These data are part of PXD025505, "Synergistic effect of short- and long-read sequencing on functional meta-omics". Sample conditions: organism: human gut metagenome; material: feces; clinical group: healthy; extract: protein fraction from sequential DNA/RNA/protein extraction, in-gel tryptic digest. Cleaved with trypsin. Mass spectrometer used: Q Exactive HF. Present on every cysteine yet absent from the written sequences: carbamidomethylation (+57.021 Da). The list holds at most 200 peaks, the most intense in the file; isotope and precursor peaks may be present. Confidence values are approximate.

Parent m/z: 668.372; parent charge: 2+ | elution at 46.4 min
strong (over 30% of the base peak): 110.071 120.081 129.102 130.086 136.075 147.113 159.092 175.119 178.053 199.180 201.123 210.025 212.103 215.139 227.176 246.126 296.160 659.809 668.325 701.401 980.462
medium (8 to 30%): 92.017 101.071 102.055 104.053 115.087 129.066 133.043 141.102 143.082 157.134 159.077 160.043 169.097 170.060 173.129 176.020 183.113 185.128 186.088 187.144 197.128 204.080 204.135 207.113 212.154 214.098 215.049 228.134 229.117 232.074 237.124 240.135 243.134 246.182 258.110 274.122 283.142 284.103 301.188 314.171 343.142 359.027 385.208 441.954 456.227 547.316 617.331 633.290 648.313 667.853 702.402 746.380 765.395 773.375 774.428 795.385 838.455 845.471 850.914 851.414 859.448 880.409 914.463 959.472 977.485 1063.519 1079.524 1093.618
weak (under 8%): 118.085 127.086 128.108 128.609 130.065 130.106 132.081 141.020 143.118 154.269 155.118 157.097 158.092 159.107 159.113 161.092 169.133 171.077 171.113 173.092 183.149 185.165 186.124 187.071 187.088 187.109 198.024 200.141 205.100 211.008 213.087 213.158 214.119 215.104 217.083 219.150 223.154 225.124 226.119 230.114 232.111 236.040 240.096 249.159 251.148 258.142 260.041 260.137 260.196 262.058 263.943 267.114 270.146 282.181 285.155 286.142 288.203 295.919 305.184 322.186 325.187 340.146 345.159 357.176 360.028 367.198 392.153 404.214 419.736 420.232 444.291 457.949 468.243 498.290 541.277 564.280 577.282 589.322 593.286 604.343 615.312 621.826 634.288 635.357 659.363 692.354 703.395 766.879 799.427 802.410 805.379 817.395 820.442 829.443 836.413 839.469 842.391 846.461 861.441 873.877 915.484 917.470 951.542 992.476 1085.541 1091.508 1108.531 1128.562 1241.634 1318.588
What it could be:
- EIAAIHPNMIVK (high)
Backbone bonds with an ion: 9 of 11; Measured neutral mass: 1334.729 Da
Peak assignments:
a1	102.055
M immonium	104.053
H immonium	110.071
y1-H2O	129.102
y1-NH3	130.086
y1-H2O M+1	130.106
y1	147.113
a2	215.139
b2-H2O	225.124
b2	243.134
y2	246.182
b3-H2O	296.160
b3	314.171
int(AIH)	322.186
int(PNM)	343.142
b4-H2O	367.198
b4	385.208
y7++	419.736
int(PNMI)	456.227
b5	498.290
y10++	547.316
y5	604.343
b6	635.357
y6	701.401
y6 M+1	702.402
y7	838.455
y8	951.542
b9-H2O	959.472
b9	977.485
y10	1093.618